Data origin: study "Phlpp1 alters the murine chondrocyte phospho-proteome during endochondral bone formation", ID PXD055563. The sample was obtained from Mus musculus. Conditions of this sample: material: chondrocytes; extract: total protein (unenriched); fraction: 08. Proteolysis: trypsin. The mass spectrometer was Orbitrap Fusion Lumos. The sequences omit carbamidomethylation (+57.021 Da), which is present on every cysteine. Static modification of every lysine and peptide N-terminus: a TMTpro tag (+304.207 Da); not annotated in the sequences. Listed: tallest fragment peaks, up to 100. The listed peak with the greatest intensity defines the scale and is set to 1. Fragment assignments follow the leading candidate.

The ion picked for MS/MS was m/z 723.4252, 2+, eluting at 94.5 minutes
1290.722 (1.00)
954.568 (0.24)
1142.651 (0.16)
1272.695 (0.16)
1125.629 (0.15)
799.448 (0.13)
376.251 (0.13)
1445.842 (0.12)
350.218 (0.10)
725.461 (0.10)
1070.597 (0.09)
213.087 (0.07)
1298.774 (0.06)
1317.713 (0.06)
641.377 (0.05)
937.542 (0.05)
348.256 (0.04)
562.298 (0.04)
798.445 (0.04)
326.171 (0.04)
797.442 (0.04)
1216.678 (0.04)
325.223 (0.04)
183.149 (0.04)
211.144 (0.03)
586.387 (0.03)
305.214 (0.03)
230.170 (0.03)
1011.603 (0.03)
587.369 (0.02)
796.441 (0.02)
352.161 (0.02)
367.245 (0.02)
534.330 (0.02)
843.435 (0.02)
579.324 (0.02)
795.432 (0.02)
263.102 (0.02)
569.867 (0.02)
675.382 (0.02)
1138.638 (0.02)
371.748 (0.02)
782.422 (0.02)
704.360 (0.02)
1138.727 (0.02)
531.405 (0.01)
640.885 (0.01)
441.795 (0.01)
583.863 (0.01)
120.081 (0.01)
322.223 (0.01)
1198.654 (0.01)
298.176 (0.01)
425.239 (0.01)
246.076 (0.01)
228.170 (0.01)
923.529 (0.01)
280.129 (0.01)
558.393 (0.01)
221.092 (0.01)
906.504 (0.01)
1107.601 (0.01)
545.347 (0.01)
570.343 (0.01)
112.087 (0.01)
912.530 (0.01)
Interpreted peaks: y(2) +NF (280.129), y(6) (704.360), y(9) +PIR (1070.597), b(1) +A (376.251), b(3) +PI (586.387), b(6) +RPD (954.568), b(7)++ +I (534.330), b(8)++ +V (583.863), b(9)++ +N (640.885), y(2)-NH3 (263.102), y(7)-NH3 (843.435), b(4)-NH3 (725.461), b(6)-NH3 (937.542), a(1) (348.256), a(3) (558.393), precursor (1445.842), internal PDI (326.171), internal PIR (367.245), internal PDIV (425.239), internal PIRPD (579.324), imm R-NH3 (112.087), imm F (120.081), cleaved tag (305.214)
Peptide: APIRPDIVNF (0.99)
Molecular formula: C61[13C]7H109N15[15N]2O17 | Monoisotopic mass: 1444.8363 Da | Mass error: -0.3 ppm | Share of listed intensity explained: 29% | Bond coverage: 7 of 9 | From protein: Large ribosomal subunit protein uL4 (Rpl4, Q9D8E6) | Position in protein: 30-39 | Species: Mus musculus | Observed mass: 1444.836 Da | Peptide ends: one end was not made by the enzyme